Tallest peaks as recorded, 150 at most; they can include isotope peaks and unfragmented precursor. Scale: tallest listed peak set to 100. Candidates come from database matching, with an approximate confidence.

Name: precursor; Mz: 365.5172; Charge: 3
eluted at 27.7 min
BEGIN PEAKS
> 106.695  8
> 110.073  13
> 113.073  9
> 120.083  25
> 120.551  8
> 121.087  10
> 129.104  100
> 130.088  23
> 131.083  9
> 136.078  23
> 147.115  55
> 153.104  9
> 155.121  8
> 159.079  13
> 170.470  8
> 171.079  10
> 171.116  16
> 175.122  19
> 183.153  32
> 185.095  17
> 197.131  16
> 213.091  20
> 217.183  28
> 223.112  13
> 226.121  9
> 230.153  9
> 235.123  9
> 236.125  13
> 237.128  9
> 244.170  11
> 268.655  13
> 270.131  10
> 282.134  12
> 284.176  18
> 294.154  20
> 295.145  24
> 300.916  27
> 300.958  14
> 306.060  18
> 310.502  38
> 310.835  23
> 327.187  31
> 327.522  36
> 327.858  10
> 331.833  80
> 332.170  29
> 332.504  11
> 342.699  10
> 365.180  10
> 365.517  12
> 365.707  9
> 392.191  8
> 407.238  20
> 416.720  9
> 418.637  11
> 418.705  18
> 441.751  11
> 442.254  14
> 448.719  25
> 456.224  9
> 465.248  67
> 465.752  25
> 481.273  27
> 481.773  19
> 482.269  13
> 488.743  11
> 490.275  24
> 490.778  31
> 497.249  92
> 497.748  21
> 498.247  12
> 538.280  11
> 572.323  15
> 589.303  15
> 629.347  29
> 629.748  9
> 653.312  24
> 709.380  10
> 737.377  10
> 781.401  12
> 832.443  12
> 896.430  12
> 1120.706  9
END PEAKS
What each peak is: 129.104 y(1)-18, 130.088 y(1)-17, 147.115 y(1), 171.116 a(2), 230.153 y(2)-64, 270.131 b(5)-18(2+), 294.154 y(2), 331.833 y(8)(3+), 332.170 y(8)(3+) iso1, 332.504 y(8)(3+) iso2, 365.517 precursor(3+), 392.191 b(7)-18(2+), 407.238 y(3), 416.720 y(7)-64(2+), 448.719 y(7)(2+), 465.248 y(8)-64(2+), 465.752 y(8)-64(2+) iso1, 488.743 y(8)-17(2+), 497.249 y(8)(2+), 497.748 y(8)(2+) iso1, 498.247 y(8)(2+) iso2, 538.280 y(4), 653.312 y(5), 781.401 y(6), 896.430 y(7)
Putative peptide: TPDKDMLM[+15.9949]K
Probability correct: 99%
Calculated mass: 1093.5148 Da; Mass error: +13.7 ppm; Explained intensity: 44%; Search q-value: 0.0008; Protein: Putative HTH-type transcriptional regulator AnsR (BTBSAS_10023, A0A1D2KSM2); Position in protein: 38-46; Organism: Brochothrix thermosphacta; Measured neutral mass: 1093.530 Da

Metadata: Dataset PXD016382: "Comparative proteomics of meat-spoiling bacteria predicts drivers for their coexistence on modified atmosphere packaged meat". Sample conditions: material: bacterial cells; medium: meat simulation medium; time: exponential growth phase. Proteolysis: trypsin. Peptides were fragmented with HCD and the spectra were recorded on Q Exactive HF-X.